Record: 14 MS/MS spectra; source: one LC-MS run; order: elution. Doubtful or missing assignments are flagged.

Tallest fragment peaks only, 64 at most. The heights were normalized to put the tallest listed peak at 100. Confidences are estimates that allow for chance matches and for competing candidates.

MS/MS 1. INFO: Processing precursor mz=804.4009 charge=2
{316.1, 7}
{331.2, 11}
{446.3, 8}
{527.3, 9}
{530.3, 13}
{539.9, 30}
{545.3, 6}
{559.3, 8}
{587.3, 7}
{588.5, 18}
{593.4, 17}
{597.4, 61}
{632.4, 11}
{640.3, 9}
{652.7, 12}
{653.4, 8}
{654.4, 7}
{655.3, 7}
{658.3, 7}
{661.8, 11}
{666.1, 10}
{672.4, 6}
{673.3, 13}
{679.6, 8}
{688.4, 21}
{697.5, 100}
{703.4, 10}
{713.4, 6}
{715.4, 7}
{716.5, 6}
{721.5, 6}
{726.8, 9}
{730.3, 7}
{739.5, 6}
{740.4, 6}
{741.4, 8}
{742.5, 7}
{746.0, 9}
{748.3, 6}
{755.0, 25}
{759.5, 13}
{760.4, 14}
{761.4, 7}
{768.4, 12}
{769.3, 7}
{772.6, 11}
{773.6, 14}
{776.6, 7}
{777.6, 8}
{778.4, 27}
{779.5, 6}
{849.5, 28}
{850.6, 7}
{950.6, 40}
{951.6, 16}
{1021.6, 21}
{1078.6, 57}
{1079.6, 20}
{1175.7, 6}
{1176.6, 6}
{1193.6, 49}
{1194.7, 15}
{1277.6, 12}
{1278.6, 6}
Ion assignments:
y3: 331.2
y4: 446.3
b5: 530.3
y11^2+: 539.9
a6: 559.3
b6: 587.3
y12-H2O^2+: 588.5
y5: 593.4
y12^2+: 597.4
b7-H2O: 640.3
b7: 658.3
y13^2+: 661.8
y14-H2O^2+: 688.4
y14^2+: 697.5
y6-H2O: 703.4
y6: 721.5
b8-H2O: 741.4
y15-H2O^2+: 746.0
y15^2+: 755.0
y7-H2O: 760.4
y7: 778.4
y7 M+1: 779.5
y8: 849.5
y8 M+1: 850.6
y9: 950.6
y9 M+1: 951.6
y10: 1021.6
y11: 1078.6
y11 M+1: 1079.6
y12-H2O: 1175.7
y12: 1193.6
y12 M+1: 1194.7
b13: 1277.6
b13 M+1: 1278.6
What it could be:
1. VDAEN(deam)GATAGKFDLAK	almost certain, 99%
Modified residues: deamidation on N5
Calculated monoisotopic mass: 1606.7839 Da
Intensity explained: 74%
Order taken from the database: L14-K16

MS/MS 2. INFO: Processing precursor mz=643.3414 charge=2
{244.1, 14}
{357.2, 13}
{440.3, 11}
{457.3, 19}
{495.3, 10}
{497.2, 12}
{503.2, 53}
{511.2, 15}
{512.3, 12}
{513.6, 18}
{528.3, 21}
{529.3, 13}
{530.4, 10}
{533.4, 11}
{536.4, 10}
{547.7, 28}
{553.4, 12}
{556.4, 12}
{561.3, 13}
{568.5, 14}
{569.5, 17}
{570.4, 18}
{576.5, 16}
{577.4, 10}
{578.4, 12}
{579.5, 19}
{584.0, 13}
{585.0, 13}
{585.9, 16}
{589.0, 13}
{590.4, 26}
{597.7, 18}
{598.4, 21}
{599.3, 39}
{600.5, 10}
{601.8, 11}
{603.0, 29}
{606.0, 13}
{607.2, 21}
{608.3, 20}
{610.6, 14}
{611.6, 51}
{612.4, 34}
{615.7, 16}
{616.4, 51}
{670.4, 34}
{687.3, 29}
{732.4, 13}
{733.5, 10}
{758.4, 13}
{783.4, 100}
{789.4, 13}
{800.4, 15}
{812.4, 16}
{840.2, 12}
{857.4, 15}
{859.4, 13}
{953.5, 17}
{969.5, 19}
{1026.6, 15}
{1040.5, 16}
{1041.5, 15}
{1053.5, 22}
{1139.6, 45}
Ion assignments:
b5-NH3: 440.3
b5: 457.3
y5: 503.2
b6-NH3: 511.2
b6: 528.3
y6-H2O: 598.4
b7: 599.3
y6: 616.4
b8: 670.4
y7: 687.3
y8: 758.4
b9: 783.4
y9-NH3 or a10: 812.4
b11: 969.5
b12: 1026.6
b13: 1139.6
What it could be:
1. KAADAAAAIGEGLQ	almost certain, 99%
Modified residues: none
Calculated monoisotopic mass: 1284.6674 Da
Intensity explained: 39%
Order taken from the database: K1-A5, G10-E11

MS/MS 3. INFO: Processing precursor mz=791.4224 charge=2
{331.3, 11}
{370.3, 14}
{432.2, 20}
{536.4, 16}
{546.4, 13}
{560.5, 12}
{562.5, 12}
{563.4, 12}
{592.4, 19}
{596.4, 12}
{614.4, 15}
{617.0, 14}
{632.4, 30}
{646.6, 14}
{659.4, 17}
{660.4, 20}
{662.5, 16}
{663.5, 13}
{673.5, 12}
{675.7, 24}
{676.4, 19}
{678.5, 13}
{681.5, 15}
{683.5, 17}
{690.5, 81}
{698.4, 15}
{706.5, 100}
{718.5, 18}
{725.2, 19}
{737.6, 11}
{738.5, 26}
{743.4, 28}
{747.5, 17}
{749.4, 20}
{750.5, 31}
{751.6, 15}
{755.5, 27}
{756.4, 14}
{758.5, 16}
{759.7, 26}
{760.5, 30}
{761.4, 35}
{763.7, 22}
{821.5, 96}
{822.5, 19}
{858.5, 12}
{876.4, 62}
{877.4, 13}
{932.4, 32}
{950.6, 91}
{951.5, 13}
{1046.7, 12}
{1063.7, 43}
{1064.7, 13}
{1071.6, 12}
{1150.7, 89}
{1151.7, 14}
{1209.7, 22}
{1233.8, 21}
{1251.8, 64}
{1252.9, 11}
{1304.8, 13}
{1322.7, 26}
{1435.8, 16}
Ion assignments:
b3: 331.3
b4: 432.2
y4: 536.4
b6-H2O: 614.4
b6: 632.4
y12^2+: 690.5
y6: 706.5
b13^2+: 718.5
b7-H2O: 743.4
b7: 761.4
y7: 821.5
y7 M+1: 822.5
b8-H2O: 858.5
b8: 876.4
b8 M+1: 877.4
y8: 950.6
y8 M+1: 951.5
y9-NH3 or b10: 1046.7
y9: 1063.7
y9 M+1: 1064.7
y10: 1150.7
y10 M+1: 1151.7
b11: 1209.7
y11: 1251.8
y11 M+1: 1252.9
b12-H2O: 1304.8
b12: 1322.7
b13: 1435.8
What it could be:
1. SDKTSLEN(deam)GLYIIK	almost certain, 99%
Modified residues: deamidation on N8
Calculated monoisotopic mass: 1580.8298 Da
Intensity explained: 61%
Order taken from the database: S1-D2, G9-L10

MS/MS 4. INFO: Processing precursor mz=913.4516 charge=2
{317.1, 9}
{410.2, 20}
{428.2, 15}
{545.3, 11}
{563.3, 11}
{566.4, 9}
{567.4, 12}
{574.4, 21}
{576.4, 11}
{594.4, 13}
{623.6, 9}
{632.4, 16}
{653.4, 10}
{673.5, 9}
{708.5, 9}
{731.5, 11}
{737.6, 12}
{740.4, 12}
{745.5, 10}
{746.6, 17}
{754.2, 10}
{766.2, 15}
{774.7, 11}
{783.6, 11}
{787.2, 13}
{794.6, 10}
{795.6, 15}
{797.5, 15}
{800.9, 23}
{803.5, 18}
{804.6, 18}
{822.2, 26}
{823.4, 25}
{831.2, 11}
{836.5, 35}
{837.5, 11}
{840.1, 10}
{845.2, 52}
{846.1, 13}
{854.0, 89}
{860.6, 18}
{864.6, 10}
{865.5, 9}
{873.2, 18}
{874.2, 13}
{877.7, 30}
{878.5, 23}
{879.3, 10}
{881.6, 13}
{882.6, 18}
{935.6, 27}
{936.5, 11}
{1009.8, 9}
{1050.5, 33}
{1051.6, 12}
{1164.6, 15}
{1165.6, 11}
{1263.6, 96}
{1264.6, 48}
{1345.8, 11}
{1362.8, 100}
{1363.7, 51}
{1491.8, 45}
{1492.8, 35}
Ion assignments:
y3-H2O: 317.1
y5-H2O: 545.3
y5: 563.3
a5: 566.4
b5-H2O: 576.4
b5: 594.4
b6: 708.5
b14^2+: 803.5
b15^2+: 854.0
b8: 935.6
b8 M+1: 936.5
b9: 1050.5
b9 M+1: 1051.6
b10: 1164.6
b10 M+1: 1165.6
b11: 1263.6
b11 M+1: 1264.6
y12: 1345.8
b12: 1362.8
b12 M+1: 1363.7
b13: 1491.8
b13 M+1: 1492.8
What it could be:
1. LEHTINNLDNVVENTT	almost certain, 99%
Modified residues: none
Calculated monoisotopic mass: 1824.8854 Da
Intensity explained: 50%
Order taken from the database: L1-T4, N7-L8

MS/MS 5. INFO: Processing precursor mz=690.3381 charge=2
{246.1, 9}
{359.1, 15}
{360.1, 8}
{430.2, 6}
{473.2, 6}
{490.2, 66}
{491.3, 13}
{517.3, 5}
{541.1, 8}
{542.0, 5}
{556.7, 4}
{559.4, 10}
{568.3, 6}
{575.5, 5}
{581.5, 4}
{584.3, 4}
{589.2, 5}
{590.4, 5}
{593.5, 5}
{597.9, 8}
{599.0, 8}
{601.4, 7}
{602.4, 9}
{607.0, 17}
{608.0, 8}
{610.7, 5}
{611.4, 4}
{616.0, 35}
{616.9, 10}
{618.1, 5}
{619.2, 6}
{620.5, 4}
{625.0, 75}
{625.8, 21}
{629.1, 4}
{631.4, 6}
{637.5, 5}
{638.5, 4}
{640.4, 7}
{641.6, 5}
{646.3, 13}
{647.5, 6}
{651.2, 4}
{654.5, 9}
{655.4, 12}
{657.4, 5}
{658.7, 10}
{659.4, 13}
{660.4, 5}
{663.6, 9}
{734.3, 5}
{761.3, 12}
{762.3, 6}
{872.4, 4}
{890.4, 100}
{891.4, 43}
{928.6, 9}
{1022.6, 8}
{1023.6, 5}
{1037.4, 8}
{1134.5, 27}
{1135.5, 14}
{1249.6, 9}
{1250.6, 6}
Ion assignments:
y2: 246.1
b4: 430.2
y4-NH3: 473.2
y4: 490.2
y4 M+1: 491.3
b5: 517.3
y5: 619.2
b11^2+: 625.0
b6: 646.3
b6 M+1: 647.5
y6: 734.3
b7: 761.3
b7 M+1: 762.3
b8-H2O: 872.4
b8: 890.4
b8 M+1: 891.4
y9: 1037.4
b10: 1134.5
b10 M+1: 1135.5
What it could be:
1. KTISSEDEPFNL	almost certain, 99%
Modified residues: none
Calculated monoisotopic mass: 1378.6616 Da
Intensity explained: 54%
Order taken from the database: K1-I3, P9-F10

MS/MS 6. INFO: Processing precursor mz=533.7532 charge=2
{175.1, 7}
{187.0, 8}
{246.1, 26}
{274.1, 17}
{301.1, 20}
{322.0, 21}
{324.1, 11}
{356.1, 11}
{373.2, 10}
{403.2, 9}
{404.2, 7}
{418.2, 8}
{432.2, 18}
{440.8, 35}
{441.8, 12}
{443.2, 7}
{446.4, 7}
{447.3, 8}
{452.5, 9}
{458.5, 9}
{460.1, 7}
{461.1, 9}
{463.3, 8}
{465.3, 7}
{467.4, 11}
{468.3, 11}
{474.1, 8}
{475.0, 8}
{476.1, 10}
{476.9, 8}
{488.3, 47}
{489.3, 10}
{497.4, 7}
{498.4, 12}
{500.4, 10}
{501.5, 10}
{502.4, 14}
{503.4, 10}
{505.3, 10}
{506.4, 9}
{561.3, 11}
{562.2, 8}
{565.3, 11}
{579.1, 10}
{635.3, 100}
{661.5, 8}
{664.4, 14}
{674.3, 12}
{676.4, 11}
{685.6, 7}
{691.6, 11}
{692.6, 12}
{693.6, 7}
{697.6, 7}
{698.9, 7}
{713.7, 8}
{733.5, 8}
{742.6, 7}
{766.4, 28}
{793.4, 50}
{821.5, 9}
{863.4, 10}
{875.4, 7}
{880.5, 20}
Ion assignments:
y1: 175.1
b2: 187.0
y2: 274.1
b3: 301.1
y3: 373.2
b4: 432.2
y7^2+: 440.8
y4: 488.3
y4 M+1: 489.3
b5-H2O: 561.3
y5: 635.3
y6: 766.4
b7: 793.4
y7-NH3: 863.4
b8-NH3: 875.4
y7: 880.5
What it could be:
1. N(deam)ANMFDVVR	almost certain, 98%
Modified residues: deamidation on N1
Calculated monoisotopic mass: 1065.4913 Da
Intensity explained: 46%
Order taken from the database: N1-A2

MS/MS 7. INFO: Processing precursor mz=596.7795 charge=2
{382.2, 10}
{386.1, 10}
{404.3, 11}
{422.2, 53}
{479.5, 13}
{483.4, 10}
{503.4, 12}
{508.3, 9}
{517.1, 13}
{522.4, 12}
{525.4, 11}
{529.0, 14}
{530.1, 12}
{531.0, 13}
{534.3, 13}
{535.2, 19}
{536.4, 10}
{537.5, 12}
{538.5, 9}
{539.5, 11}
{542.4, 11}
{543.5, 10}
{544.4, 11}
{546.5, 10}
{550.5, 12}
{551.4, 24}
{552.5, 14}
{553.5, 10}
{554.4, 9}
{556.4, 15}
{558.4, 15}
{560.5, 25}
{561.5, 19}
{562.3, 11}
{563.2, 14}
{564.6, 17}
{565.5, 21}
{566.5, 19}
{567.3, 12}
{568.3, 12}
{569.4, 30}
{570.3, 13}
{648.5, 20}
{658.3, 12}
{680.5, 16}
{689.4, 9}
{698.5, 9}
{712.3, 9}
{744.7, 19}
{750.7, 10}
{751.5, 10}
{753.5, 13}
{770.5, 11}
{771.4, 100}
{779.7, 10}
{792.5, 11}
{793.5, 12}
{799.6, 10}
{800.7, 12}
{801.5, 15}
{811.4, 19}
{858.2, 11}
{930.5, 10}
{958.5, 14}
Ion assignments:
y4: 422.2
y5: 535.2
b5: 658.3
b6: 771.4
What it could be:
1. FESFFLSSTQ	less likely, 30%

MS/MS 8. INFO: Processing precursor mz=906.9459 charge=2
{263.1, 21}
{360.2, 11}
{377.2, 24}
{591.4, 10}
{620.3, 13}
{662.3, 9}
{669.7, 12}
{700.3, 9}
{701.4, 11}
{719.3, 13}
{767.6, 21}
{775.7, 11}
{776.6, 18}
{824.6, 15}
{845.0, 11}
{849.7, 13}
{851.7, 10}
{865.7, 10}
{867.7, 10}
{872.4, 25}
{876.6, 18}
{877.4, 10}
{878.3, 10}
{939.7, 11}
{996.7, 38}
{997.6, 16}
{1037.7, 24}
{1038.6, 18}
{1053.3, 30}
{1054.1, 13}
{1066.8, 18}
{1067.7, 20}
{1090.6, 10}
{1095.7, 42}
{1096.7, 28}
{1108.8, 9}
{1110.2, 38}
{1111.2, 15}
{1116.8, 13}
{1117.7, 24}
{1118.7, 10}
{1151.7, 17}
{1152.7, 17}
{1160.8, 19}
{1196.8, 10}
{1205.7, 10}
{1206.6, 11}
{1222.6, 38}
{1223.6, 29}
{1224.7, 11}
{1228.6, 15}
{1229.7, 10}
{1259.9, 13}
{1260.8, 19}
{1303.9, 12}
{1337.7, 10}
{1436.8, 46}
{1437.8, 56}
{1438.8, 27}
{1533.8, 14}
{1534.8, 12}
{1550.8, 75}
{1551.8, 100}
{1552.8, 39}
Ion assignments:
y2: 263.1
b3 or y3-NH3: 360.2
y3: 377.2
y5: 591.4
y6: 662.3
b15^2+ or y15-H2O^2+: 824.6
b7: 851.7
b9: 1037.7
b9 M+1: 1038.6
y10: 1090.6
b10: 1151.7
y11 or b11-NH3: 1205.7
b11: 1222.6
b11 M+1: 1223.6
b12: 1337.7
b13: 1436.8
b14-NH3: 1533.8
b14-NH3 M+1: 1534.8
b14: 1550.8
What it could be:
1. FVLTFDKDANADVNPF	almost certain, 99%
Modified residues: none
Calculated monoisotopic mass: 1811.8730 Da
Intensity explained: 31%
Order taken from the database: F1-D6, D8-A9, P15-F16

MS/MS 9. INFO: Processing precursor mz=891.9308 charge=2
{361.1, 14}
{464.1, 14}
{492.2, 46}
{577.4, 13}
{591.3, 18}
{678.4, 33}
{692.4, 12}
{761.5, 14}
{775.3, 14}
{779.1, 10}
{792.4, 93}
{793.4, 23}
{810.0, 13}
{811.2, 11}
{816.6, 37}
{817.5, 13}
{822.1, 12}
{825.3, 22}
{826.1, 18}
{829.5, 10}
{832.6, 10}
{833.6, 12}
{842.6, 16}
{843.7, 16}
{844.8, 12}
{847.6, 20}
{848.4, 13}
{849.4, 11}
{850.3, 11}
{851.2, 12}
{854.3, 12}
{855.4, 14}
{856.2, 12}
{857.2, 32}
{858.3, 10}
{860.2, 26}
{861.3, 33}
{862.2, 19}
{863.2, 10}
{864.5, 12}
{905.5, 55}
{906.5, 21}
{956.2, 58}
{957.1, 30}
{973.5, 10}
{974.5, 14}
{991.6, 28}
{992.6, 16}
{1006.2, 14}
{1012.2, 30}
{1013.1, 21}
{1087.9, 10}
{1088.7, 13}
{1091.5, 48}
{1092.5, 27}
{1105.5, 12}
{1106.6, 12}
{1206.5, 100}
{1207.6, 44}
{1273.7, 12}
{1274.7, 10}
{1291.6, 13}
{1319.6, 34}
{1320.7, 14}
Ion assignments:
y3: 361.1
b4: 464.1
y4: 492.2
b5: 577.4
y5: 591.3
y6: 678.4
b6: 692.4
y7-NH3: 775.3
y7: 792.4
y7 M+1: 793.4
y14^2+: 842.6
y8: 905.5
y8 M+1: 906.5
b8-H2O: 973.5
b8-NH3: 974.5
b8: 991.6
b8 M+1: 992.6
y9: 1091.5
y9 M+1: 1092.5
b9: 1105.5
y10: 1206.5
y10 M+1: 1207.6
b11-H2O: 1273.7
b11-H2O M+1: 1274.7
b11: 1291.6
y11: 1319.6
y11 M+1: 1320.7
What it could be:
1. VSNYIDWINSVMARN(deam)	almost certain, 98%
Modified residues: deamidation on N15
Calculated monoisotopic mass: 1781.8407 Da
Intensity explained: 54%
Order taken from the database: S2-Y4, A13-N15

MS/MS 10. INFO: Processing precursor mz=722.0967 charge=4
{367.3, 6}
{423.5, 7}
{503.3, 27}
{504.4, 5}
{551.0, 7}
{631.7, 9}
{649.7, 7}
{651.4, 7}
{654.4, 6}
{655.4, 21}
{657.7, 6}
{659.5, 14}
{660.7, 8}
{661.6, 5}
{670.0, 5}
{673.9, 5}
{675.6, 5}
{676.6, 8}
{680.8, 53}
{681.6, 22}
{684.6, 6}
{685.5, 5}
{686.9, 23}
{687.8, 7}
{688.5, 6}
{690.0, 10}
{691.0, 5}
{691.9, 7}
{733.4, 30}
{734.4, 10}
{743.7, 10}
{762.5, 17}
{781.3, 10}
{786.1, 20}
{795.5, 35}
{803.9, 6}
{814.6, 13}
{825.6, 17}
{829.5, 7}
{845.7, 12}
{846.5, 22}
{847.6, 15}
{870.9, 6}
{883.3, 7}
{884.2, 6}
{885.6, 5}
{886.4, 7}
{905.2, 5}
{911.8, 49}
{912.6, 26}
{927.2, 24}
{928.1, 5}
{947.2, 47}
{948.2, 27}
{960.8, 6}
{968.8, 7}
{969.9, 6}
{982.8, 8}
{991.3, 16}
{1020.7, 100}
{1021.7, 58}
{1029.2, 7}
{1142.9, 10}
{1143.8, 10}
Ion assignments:
y5: 503.3
y5 M+1: 504.4
y7: 659.5
b6: 733.4
b6 M+1: 734.4
y16^2+: 825.6
b7: 846.5
b7 M+1: 847.6
y17^2+: 883.3
y18^2+: 911.8
y19^2+: 947.2
y20^2+: 1020.7
b18^2+: 1029.2
b21^2+: 1142.9
What it could be:
1. TPEYNQIFAGDPVWVTESLGGVGVDGR with a sodium ion in place of a proton (+21.982 Da) (unlocalised)	about even, 40%

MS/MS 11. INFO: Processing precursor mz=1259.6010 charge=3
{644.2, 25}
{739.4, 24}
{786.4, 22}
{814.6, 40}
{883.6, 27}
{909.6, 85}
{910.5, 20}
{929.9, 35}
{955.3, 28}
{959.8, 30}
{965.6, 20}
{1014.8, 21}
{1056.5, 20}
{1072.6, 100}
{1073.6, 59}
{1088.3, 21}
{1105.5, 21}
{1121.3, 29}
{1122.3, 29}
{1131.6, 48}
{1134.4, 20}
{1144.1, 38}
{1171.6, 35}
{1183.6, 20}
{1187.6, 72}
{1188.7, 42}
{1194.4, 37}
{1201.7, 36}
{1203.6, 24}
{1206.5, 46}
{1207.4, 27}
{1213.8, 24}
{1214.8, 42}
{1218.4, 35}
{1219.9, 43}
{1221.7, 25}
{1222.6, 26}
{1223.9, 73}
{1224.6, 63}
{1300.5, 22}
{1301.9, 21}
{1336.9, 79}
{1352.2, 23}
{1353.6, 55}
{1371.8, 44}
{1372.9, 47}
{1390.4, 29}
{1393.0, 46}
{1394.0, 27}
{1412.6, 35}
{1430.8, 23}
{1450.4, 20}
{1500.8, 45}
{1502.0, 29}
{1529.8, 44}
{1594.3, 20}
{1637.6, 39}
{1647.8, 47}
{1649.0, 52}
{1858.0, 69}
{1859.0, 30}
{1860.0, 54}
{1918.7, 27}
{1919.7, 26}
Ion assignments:
y6: 739.4
y8: 909.6
y8 M+1: 910.5
b20-H2O^2+: 1056.5
y9: 1072.6
y9 M+1: 1073.6
b10: 1105.5
y20-H2O^2+: 1121.3
y10: 1187.6
y10 M+1: 1188.7
y21^2+: 1194.4
b22^2+: 1203.6
y24^2+: 1336.9
b25^2+: 1353.6
y12: 1371.8
y12 M+1: 1372.9
y13: 1500.8
y13 M+1: 1502.0
y27^2+: 1529.8
y28^2+: 1594.3
y14: 1647.8
y14 M+1: 1649.0
y16: 1858.0
y16 M+1: 1859.0
What it could be:
1. AGMQDSEC(cam)IIAVN(deam)KNDTAPIFEIADYGIC(cam)GDLFK	about even, 55%
2. AGMQDSEC(cam)IIAVNKN(deam)DTAPIFEIADYGIC(cam)GDLFK	less likely, 25%
3. AGMQDSEC(cam)IIAVNKNDTAPIFEIADYGIC(cam)GDLFK as its M+1 isotope	less likely, 10%

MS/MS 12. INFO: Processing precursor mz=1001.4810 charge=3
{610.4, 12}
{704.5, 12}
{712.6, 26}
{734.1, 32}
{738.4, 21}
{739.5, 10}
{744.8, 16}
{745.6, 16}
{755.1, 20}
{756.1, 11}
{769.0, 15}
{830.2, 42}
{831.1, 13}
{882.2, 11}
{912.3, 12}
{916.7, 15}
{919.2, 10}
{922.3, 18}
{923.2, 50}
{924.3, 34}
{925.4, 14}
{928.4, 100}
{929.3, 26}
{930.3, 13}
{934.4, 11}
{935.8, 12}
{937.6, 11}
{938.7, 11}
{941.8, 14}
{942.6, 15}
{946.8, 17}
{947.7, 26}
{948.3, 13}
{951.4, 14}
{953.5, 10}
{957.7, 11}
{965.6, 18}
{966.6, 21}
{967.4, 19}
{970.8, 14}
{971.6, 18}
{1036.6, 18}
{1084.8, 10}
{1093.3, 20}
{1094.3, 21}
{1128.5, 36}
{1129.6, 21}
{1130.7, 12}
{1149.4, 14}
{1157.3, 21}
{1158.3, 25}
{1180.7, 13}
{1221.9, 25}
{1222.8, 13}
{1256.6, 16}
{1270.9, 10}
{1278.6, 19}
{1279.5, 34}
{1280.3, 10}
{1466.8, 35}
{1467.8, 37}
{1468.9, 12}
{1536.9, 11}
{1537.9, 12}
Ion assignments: none made
What it could be: no reliable match

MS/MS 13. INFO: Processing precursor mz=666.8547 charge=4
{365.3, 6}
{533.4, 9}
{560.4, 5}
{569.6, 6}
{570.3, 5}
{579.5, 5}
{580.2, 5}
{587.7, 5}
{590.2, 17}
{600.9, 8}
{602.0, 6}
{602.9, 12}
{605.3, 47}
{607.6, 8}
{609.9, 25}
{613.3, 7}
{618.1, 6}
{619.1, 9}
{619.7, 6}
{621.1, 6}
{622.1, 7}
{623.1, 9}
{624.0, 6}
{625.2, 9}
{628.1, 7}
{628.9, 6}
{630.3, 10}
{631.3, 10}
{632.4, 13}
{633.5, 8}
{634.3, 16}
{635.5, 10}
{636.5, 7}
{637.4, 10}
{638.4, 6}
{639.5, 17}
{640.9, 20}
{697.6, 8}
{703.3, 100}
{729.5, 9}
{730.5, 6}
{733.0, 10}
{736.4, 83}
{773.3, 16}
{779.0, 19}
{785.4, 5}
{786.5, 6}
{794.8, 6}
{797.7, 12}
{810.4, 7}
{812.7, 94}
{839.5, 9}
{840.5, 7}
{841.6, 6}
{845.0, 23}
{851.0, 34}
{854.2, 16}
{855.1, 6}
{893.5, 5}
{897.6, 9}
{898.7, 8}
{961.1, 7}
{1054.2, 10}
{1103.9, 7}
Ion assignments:
y6^2+: 365.3
y4: 533.4
y15^3+: 602.9
y10^2+: 619.1
y5: 632.4
y17^3+: 703.3
y6: 729.5
y12^2+: 733.0
y18^3+: 736.4
y13^2+: 797.7
y21^3+: 851.0
y14^2+: 854.2
y16^2+: 961.1
y17^2+: 1054.2
y18^2+: 1103.9
What it could be:
1. LQSEVWDVLEEVIKEHPVMLNR as its M+1 isotope	almost certain, 99%
Modified residues: none
Calculated monoisotopic mass: 2662.3789 Da
Intensity explained: 37%
Order taken from the database: Q2-E4, E11-V12, I13-H16, M19-R22

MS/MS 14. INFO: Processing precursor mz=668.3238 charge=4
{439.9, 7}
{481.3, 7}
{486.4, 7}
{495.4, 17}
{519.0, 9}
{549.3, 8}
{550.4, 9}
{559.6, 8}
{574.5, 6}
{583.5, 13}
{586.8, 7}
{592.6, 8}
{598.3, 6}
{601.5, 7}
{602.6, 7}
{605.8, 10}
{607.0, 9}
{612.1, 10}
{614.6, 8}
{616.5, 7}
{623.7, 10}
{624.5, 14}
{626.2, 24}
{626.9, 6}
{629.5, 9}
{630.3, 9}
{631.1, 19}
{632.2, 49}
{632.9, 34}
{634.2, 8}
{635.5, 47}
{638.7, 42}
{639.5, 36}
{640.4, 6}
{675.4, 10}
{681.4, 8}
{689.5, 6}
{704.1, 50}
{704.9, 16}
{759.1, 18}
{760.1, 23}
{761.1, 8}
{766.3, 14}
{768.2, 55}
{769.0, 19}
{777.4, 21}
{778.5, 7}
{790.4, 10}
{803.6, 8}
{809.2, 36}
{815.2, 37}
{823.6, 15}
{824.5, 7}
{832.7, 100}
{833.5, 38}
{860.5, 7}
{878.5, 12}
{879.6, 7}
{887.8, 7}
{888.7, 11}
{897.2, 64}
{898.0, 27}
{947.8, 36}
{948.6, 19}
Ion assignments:
b8^2+: 439.9
y8^2+: 519.0
y9^2+: 583.5
b6: 630.3
y15^3+: 632.2
b11^2+: 632.9
y5: 675.4
b12^2+: 689.5
y11^2+: 704.1
y12^2+: 768.2
b7: 777.4
b7 M+1: 778.5
y6: 790.4
y13^2+: 832.7
b8-H2O: 860.5
b8: 878.5
b8 M+1: 879.6
y14^2+: 897.2
y15^2+: 947.8
What it could be:
1. DLKN(deam)GTFTEEQIQEFVDHFIMK	highly likely, 90%
Modified residues: deamidation on N4
Calculated monoisotopic mass: 2669.2683 Da
Intensity explained: 43%
Order taken from the database: D1-T6, F15-V16, H18-K22

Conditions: The study follows the in vivo turnover of gut microbiota proteins in mice by feeding a 15N-labelled diet and collecting stool over 10 time points. Heavy-labelled samples were mixed 1:1 with an unlabelled day 0 reference and analysed by metaproteomics with protein stable isotope probing. Protease: trypsin. How were the spectra acquired? On LTQ Orbitrap Elite, using CID. Expect fragment mass errors of up to 0.5 m/z.